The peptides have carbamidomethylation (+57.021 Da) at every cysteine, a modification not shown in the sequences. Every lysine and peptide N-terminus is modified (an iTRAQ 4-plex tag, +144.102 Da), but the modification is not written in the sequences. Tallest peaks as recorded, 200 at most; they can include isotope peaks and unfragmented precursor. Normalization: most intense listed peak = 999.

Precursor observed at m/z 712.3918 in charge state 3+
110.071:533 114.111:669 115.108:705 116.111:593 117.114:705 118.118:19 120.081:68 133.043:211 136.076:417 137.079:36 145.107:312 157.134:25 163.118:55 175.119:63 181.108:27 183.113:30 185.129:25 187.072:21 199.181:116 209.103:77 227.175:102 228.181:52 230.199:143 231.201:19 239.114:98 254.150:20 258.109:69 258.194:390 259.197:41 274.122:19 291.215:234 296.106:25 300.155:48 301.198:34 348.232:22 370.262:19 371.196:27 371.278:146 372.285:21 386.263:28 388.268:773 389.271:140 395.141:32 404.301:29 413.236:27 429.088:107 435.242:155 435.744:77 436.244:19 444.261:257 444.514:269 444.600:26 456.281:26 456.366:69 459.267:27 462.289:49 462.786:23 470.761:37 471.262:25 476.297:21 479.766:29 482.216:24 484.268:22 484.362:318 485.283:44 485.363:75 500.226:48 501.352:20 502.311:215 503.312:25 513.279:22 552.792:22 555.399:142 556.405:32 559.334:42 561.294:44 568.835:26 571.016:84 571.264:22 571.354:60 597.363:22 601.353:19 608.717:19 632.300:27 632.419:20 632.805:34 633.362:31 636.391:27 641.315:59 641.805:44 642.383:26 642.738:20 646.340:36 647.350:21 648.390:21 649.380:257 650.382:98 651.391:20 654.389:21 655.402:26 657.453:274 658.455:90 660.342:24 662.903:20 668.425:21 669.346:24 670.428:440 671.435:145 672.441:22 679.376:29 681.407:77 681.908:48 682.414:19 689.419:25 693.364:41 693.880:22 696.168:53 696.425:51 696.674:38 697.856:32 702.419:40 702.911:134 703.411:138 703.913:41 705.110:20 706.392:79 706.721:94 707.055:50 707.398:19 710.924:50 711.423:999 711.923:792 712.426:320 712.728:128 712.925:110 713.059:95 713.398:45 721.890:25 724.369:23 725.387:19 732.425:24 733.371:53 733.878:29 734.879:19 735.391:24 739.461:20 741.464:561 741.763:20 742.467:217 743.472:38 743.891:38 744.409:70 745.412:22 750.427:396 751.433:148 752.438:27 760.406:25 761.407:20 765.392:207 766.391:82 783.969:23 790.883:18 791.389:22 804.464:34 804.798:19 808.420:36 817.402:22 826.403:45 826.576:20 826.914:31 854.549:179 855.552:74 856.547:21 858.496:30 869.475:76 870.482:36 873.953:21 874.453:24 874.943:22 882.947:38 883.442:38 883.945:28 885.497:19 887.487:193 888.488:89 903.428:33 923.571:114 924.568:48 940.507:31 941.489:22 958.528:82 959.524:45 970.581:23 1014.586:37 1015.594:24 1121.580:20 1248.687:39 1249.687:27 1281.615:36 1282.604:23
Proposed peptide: LILADALCYAHTFNPK
Estimated confidence: secure
Other contenders: -
Molecular formula: C93[13C]6H155N23[15N]2O25S
Error: +2.2 ppm
Intensity explained: 65%
Bond coverage: 15 of 15
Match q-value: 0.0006
Species: Homo sapiens
Neutral mass: 2134.154 Da
Order not fixed by the main ion series: none
Fragment assignments: 110.07 is imm(H); 114.11 is tag reporter; 115.11 is tag reporter; 116.11 is tag reporter; 117.11 is tag reporter; 118.12 is tag reporter 13C; 120.08 is imm(F); 133.04 is imm(C(cam)); 136.08 is imm(Y); 137.08 is imm(Y) 13C; 145.11 is intact tag; 157.13 is LA-CO internal; 181.11 is AH-CO internal; 185.13 is LA internal; 187.07 is AD internal; 199.18 is IL-CO internal; 209.10 is AH internal; 227.18 is IL internal; 230.20 is a(1); 231.20 is a(1) 13C; 239.11 is HT internal; 258.11 is ADA internal; 258.19 is b(1); 259.20 is b(1) 13C; 274.12 is LC internal; 291.22 is y(1); 300.16 is LAD internal; 370.26 is y(2)-H2O; 371.20 is LADA internal; 371.28 is b(2); 372.29 is b(2) 13C; 388.27 is y(2); 389.27 is y(2) 13C; 395.14 is CYA internal; 413.24 is ILAD internal; 435.24 is y(6)-H2O^2; 435.74 is y(6)-H2O^2 13C; 436.24 is y(6)-H2O^2 13C2; 456.37 is a(3); 470.76 is y(7)-H2O^2; 471.26 is y(7)-H2O^2 13C; 479.77 is y(7)^2; 484.36 is b(3); 485.28 is y(3)-NH3; 485.36 is b(3) 13C; 500.23 is HTFN internal; 502.31 is y(3); 503.31 is y(3) 13C; 555.40 is b(4); 556.41 is b(4) 13C; 561.29 is y(8)^2; 632.81 is y(9)-NH3^2; 641.32 is y(9)^2; 649.38 is y(4); 650.38 is y(4) 13C; 651.39 is y(4) 13C2; 670.43 is b(5); 671.44 is b(5) 13C; 672.44 is b(5) 13C2; 697.86 is y(10)^2; 706.39 is prec-H2O^3; 706.72 is prec-H2O^3 13C; 707.06 is prec-H2O^3 13C2; 707.40 is prec-H2O^3 13C3; 724.37 is y(11)-H2O^2; 733.37 is y(11)^2; 733.88 is y(11)^2 13C; 741.46 is b(6); 742.47 is b(6) 13C; 743.47 is b(6) 13C2; 743.89 is b(12)^2; 750.43 is y(5); 751.43 is y(5) 13C; 752.44 is y(5) 13C2; 790.88 is y(12)^2; 791.39 is y(12)^2 13C; 808.42 is b(13)-H2O^2; 826.40 is y(13)^2; 826.91 is y(13)^2 13C; 854.55 is b(7); 855.55 is b(7) 13C; 856.55 is b(7) 13C2; 869.48 is y(6)-H2O; 870.48 is y(6)-H2O 13C; 882.95 is y(14)^2; 883.44 is y(14)^2 13C; 883.95 is y(14)^2 13C2; 887.49 is y(6); 888.49 is y(6) 13C; 940.51 is y(7)-H2O; 941.49 is y(7)-NH3; 958.53 is y(7); 959.52 is y(7) 13C; 1014.59 is b(8); 1015.59 is b(8) 13C; 1121.58 is y(8); 1248.69 is b(10); 1249.69 is b(10) 13C; 1281.62 is y(9); 1282.60 is y(9) 13C

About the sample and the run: The biological material was derived from Homo sapiens. Sample conditions: strain: HCT116; material: cells; health: colorectal cancer; itraq mix: metastatic clone (116, 117) vs non-metastatic parent clone (114, 115). Peptides were produced with trypsin as the protease. MS used: LTQ Orbitrap Velos.